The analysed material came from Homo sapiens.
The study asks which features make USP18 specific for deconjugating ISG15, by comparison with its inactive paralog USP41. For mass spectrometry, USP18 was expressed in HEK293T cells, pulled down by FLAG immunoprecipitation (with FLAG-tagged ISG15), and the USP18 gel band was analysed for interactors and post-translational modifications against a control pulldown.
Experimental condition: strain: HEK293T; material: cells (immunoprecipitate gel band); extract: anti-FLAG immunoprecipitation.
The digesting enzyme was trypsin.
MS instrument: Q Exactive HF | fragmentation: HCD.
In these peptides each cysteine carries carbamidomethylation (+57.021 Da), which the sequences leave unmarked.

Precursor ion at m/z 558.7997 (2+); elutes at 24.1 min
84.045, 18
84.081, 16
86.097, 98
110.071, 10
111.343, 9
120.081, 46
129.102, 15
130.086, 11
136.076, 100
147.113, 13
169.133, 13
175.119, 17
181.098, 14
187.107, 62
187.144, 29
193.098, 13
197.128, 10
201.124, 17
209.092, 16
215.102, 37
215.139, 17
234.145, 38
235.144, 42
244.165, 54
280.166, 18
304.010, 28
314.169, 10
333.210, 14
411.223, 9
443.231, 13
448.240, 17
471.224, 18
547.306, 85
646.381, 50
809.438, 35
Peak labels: a1 84.05; imm K-NH3 84.08; y1-H2O 129.10; y1-NH3 130.09; imm Y 136.08; y1 147.11; internal PV-CO 169.13; a2 181.10; internal VS 187.11; internal PV 197.13; b2 209.09; internal VD 215.10; y2 234.15; a3 280.17; internal VVD 314.17; y3 333.21; a4 443.23; y4 448.24; b4 471.22; y5 547.31; y6 646.38; y7 809.44
ID: (pyro)-QPVYVVDVSK (very high)
Modifications: cyclisation to pyroglutamate on the N-terminus
Monoisotopic mass: 1115.5863 Da
Error: -1.3 ppm
Bonds covered: 8 of 9
Protein's organism: Homo sapiens
Precursor neutral mass: 1115.585 Da
Order not shown by the fragments: Q1-P2